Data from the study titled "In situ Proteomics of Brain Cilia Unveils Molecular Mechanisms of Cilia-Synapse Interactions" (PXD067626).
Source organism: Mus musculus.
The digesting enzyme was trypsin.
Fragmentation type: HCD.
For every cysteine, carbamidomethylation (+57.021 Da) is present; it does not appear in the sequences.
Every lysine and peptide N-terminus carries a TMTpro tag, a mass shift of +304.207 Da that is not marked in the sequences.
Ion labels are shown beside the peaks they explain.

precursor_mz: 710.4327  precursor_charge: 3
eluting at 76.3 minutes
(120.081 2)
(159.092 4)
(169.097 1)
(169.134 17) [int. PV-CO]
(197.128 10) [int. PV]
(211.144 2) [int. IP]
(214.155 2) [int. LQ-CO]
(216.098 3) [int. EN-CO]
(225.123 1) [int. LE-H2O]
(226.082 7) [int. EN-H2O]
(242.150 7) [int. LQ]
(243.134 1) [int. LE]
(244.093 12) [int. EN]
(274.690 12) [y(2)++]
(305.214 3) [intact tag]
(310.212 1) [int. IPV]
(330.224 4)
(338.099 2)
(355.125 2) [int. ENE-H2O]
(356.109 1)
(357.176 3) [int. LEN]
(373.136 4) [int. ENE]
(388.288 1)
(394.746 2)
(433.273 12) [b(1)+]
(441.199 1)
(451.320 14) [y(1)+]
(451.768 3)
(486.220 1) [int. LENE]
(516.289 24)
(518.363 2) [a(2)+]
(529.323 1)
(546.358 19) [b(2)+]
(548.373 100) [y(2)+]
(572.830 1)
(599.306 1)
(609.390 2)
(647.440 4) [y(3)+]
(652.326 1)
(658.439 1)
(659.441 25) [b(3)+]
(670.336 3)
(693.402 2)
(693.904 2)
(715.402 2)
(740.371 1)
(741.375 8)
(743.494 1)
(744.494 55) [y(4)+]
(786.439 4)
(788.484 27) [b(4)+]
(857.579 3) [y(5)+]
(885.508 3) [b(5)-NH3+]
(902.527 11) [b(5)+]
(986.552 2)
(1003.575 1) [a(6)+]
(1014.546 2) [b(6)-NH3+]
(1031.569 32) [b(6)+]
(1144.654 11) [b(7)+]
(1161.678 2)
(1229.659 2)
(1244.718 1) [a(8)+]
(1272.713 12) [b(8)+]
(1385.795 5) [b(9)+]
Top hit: QILENELQIPVPK
Probability: 99%
Precursor mass error: +0.5 ppm
Matched intensity: 83%
Cleavages seen: 12 of 12
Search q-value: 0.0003
Protein's organism: Mus musculus